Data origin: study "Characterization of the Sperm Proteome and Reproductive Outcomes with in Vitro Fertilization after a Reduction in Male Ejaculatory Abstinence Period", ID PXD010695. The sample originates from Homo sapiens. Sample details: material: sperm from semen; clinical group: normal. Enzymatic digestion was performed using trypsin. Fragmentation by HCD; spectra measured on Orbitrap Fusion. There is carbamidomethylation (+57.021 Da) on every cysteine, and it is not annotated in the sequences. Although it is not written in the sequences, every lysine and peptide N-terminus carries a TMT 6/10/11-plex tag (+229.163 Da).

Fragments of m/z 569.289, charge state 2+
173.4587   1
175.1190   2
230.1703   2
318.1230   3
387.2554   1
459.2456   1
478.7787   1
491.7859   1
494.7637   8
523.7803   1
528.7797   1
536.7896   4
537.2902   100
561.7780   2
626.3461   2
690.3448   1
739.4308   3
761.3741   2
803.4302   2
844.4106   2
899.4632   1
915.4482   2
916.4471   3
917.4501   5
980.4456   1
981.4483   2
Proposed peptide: M[Oxidation]QQGICR
Reliability: highly likely
Other possibilities: n/a
Monoisotopic mass: 1136.5633 Da
Observed mass: 1136.563 Da
Peptide ends: one end was not made by the enzyme
Residues whose order the peaks leave open: Q2-G4
Peak assignments: 175.1190 [y(1) +R], 761.3741 [y(6)], 690.3448 [b(4)], 803.4302 [b(5) +I], 318.1230 [y(2)-NH3], 626.3461 [b(4)-CH4SO], 739.4308 [b(5)-CH4SO], 899.4632 [b(6)-CH4SO], 537.2902 [p-CH4SO++], 230.1703 [intact tag]